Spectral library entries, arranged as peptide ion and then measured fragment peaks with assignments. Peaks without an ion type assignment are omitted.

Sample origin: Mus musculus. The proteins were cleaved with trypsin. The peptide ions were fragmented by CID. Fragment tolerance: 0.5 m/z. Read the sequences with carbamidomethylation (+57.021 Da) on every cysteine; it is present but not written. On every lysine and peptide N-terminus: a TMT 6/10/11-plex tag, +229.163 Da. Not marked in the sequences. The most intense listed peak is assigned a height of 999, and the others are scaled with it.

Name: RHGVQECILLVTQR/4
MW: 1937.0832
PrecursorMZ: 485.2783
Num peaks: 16
303.16 93 y2
404.22 498 y3
405.30 54 y3+i
441.76 999 b9³⁺
479.32 288 b10³⁺
503.24 401 y4
504.40 162 y4+i
512.40 437 b11³⁺ or y13-H2O³⁺
523.33 38 b2
548.93 147 b7²⁺
605.50 687 b8²⁺
616.37 345 y5
617.37 86 y5+i
662.02 950 b9²⁺
718.33 370 b10²⁺
729.32 66 y6
Confidence in the match: 0.99

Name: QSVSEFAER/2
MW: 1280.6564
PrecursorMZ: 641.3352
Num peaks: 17
330.36 105 a1
358.27 295 b1
445.32 143 b2
505.17 65 y4-NH3
516.47 53 a3
522.24 616 y4
526.24 82 b3-H2O
544.31 201 b3
632.50 999 parent-H2O²⁺
732.34 75 a5
738.22 180 y6
742.39 89 b5-H2O
760.41 825 b5
837.41 141 y7
924.49 514 y8
978.52 311 b7
1107.74 589 b8
Confidence in the match: 0.99

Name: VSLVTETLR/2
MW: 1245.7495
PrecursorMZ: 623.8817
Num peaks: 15
329.13 342 b1
389.16 539 y3
416.07 140 b2
529.11 265 b3
614.78 823 parent-H2O²⁺
619.28 146 y5
628.14 370 b4
718.14 185 y6
729.28 216 b5
831.25 155 y7
858.21 559 b6
918.31 999 y8
959.28 263 b7
1054.36 136 b8-H2O
1072.38 153 b8
Confidence in the match: 0.99

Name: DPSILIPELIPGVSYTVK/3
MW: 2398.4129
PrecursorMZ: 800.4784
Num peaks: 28
376.21 172 y1
377.26 32 y1+i
475.24 100 y2
476.30 24 y2+i
540.21 286 y8²⁺
576.29 89 y3
577.23 22 y3+i
604.22 283 b9²⁺
661.10 999 b10²⁺
739.25 83 y4
740.29 23 y4+i
755.27 20 b5
766.68 150 y12²⁺
787.75 576 b13²⁺
808.27 24 y5-H2O
826.35 197 y5
827.39 100 y5+i
868.37 269 b6
869.41 159 b6+i
963.48 104 b16²⁺
1003.92 492 b17-H2O²⁺
1012.56 45 b17²⁺
1079.48 449 y8
1080.49 295 y8+i
1207.57 25 b9
1208.58 21 b9+i
1320.57 160 b10
1321.55 141 b10+i
Confidence in the match: 0.99